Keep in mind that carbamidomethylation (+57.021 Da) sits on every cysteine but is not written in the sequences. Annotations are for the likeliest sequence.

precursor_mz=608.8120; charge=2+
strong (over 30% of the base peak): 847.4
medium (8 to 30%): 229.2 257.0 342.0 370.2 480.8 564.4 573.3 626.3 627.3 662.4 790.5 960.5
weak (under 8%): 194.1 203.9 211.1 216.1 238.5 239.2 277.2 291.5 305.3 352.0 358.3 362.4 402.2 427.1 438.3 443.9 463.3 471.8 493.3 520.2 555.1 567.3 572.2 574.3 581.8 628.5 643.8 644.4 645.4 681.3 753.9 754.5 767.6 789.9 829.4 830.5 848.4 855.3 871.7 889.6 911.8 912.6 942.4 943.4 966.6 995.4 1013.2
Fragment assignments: {"203.9": "y2", "305.3": "y3", "463.3": "y5", "662.4": "y7", "790.5": "y8", "847.4": "y9", "960.5": "y10", "480.8": "y10²⁺", "257.0": "b2", "370.2": "b3", "427.1": "b4", "555.1": "b5", "626.3": "b6", "754.5": "b7", "855.3": "b8", "573.3": "y6-H2O", "644.4": "y7-H2O", "829.4": "y9-H2O", "942.4": "y10-H2O", "239.2": "b2-H2O", "995.4": "b10-H2O", "229.2": "a2", "342.0": "a3", "848.4": "y9 iso1"}
Sequence: [Acetyl]-DVIGQAQTGTGK - fairly confident, 85%
Chemical formula: C50H85N15O20 | Mass error: -0.1 ppm | Share of listed intensity explained: 70% | Bond coverage: 9 of 11 | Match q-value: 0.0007 | Protein: DEAD-box ATP-dependent RNA helicase CshA (cshA, P96614) | Location: 42-53 | Organism: Bacillus subtilis | Observed mass: 1215.609 Da

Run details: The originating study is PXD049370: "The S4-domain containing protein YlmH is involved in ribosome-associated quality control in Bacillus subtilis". The material is from Bacillus subtilis subsp. subtilis str. 168. The study looks for new ribosome rescue factors in Bacillus subtilis and identifies YlmH as a ribosome-associated quality control factor. Proteomics of anti-FLAG pull-downs (YlmH-FLAG, other tagged proteins and an untagged control) confirmed that YlmH co-purifies with 50S ribosomal subunit proteins. Conditions of this sample: strain: 168; material: cells; medium: LB; extract: anti-FLAG affinity pull-down, in-gel tryptic digest. Proteins were proteolysed with trypsin. The instrument in this experiment was Q Exactive Plus. Fragments were measured at unit resolution, so match them within 0.5 m/z.